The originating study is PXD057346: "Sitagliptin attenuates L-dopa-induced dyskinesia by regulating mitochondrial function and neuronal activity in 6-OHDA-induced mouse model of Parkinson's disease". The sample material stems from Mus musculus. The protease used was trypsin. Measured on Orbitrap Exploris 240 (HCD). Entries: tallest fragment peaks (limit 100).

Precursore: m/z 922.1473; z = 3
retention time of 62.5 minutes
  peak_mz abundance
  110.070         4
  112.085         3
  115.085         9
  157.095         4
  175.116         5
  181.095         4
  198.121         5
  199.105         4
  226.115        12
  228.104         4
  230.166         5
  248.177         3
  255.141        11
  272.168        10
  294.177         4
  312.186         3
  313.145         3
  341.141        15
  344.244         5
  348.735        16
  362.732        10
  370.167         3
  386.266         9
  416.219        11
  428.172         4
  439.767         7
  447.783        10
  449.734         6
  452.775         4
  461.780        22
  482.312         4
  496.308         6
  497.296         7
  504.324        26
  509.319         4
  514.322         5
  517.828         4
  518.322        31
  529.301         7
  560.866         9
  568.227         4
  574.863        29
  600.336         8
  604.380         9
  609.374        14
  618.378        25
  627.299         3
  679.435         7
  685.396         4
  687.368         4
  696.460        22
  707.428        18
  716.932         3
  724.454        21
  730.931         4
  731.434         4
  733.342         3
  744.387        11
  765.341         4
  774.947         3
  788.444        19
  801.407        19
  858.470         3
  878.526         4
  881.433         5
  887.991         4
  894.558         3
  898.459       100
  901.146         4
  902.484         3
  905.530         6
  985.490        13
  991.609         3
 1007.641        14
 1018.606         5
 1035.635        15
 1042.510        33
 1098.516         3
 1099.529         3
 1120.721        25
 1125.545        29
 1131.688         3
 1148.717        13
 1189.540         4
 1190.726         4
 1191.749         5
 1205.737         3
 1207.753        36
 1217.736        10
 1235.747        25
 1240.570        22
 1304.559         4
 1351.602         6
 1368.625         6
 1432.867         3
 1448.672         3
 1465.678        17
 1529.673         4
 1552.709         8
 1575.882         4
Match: [+229.1629]-RQPIPTLLSPQDM[+15.9949]GSPGGSALGSPR
Posterior probability: 0.99
PTMs: a TMT 6/10/11-plex tag on the N-terminus and oxidation on M13
Molecular formula: C115[13C]4H199N34[15N]O38S
Monoisotopic mass: 2763.4541 Da
Error: -12.3 ppm
Bond coverage: 20 of 24
Source protein: SRC kinase signaling inhibitor 1 (Srcin1, A0A571BG39)
Protein's organism: Mus musculus
Neutral mass: 2763.420 Da
Annotated peaks:
mz,ion
898.459,y10
1207.753,a9
1042.510,y12
518.322,b7^2
1125.545,y13-64
574.863,b8^2
1120.721,a8
1235.747,b9
618.378,b9^2
1240.570,y14-64
461.780,b6^2
696.460,a4
724.454,b4
788.444,b12^2
801.407,y9
707.428,b4-17
1465.678,y16-64
1035.635,b7
341.141,internal PQD
609.374,b9-18^2
1007.641,a7
1148.717,b8
985.490,y11
226.115,internal QP
416.219,y4
255.141,y2-17
744.387,y8
272.168,y2
1217.736,b9-18
362.732,b4^2
386.266,b1
600.336,y6
1552.709,y17-64
497.296,b2-17
529.301,y5
1368.625,y15-64
496.308,b2-18
905.530,b6-17
449.734,y10^2
514.322,b2
198.121,internal QP-28
881.433,y10-17
230.166,whole tag
1018.606,b7-17
175.116,y1
294.177,internal IPT-18
1529.673,y16
765.341,y16^2
181.095,internal PT-18
1304.559,y14
731.434,b11^2 13C
687.368,y7
730.931,b11^2
509.319,b7-18^2
1189.540,y13
452.775,b6-18^2
1575.882,b12
428.172,internal SPQD
199.105,internal PT
312.186,internal IPT
313.145,internal SPQ
370.167,internal PGGSA
1131.688,b8-17
733.342,y16-64^2
112.085,imm R-17